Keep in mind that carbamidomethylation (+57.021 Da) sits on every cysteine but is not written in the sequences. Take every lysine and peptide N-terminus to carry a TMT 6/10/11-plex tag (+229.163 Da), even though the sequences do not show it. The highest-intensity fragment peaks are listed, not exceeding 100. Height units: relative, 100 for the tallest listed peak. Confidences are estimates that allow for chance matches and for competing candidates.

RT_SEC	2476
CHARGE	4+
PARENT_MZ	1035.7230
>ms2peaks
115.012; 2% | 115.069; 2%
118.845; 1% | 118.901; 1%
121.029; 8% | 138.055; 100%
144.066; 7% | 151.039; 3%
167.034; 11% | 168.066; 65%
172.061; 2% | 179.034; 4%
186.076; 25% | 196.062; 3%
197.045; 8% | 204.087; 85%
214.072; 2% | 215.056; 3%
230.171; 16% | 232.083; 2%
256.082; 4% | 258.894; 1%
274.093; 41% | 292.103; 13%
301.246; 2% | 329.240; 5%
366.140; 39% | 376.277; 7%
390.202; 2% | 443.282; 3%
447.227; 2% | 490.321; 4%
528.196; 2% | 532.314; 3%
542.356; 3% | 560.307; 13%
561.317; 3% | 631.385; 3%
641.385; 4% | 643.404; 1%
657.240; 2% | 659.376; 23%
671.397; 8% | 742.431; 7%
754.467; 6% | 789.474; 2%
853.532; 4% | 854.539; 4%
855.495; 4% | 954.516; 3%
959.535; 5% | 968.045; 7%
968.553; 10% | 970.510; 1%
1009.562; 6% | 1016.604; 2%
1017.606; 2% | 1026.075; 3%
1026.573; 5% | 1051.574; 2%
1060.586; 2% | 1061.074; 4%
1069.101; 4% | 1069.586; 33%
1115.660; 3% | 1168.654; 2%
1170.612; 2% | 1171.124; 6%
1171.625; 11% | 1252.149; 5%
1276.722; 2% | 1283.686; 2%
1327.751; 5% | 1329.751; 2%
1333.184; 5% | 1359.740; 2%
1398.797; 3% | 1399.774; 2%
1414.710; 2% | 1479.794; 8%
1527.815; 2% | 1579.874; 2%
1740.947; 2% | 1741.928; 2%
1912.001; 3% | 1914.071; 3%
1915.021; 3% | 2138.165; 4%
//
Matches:
- CGLVPVLAENYN(HexNAc4Hex5NeuAc2)K | 90%
Elemental formula: C165[13C]8H281N25[15N]2O85S
Calculated mass: 4138.8426 Da
Matched intensity: 73%
Bonds covered: 8 of 12
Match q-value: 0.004
Protein: Serotransferrin (TF, P02787)
Organism: Homo sapiens
Observed mass: 4138.863 Da
Residues the ladder does not order: P5-V6, L7-E9, N10-Y11
Peak annotations: {"376.277": "y1", "490.321": "y2", "1276.722": "y9", "390.202": "b1", "447.227": "b2", "560.307": "b3", "659.376": "b4", "855.495": "b6", "1168.654": "b9", "532.314": "a3", "631.385": "a4", "138.055": "HexNAc fragment", "144.066": "HexNAc fragment", "168.066": "HexNAc-2H2O", "186.076": "HexNAc-H2O", "204.087": "HexNAc", "274.093": "NeuAc-H2O", "292.103": "NeuAc", "366.140": "HexHexNAc", "528.196": "Hex2HexNAc", "657.240": "HexHexNAcNeuAc", "968.045": "Y0^2", "1069.586": "Y1^2", "1171.124": "Y2^2", "1252.149": "Y3^2", "1333.184": "Y4^2", "2138.165": "Y1", "230.171": "whole tag", "968.553": "Y0^2 M+1", "1171.625": "Y2^2 M+1"}

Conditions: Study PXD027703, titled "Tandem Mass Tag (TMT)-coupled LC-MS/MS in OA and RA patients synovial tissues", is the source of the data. Taxonomy: Homo sapiens. Sample details: run type: fraction series; material: synovial tissue; mixed groups: rheumatoid arthritis pools and osteoarthritis pools; extract: high pH reversed-phase peptide fraction. The peptides come from proteins digested with trypsin. Acquired on Q Exactive with HCD.